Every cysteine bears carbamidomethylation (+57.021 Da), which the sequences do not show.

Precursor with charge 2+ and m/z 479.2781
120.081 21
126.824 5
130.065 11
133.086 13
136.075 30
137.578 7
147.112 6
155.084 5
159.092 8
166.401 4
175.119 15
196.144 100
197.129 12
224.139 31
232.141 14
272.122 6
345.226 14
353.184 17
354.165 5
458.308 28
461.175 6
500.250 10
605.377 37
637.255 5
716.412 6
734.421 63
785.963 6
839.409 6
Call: not identified

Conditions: The study's record names Lathyrus oleraceus and Aspergillus oryzae RIB40. Sample details: material: aqueous extract of colonized pea; time: 7 days; medium: whole yellow pea (solid-state fermentation). Proteins were subjected to digestion with trypsin. Acquisition instrument: Orbitrap Exploris 480.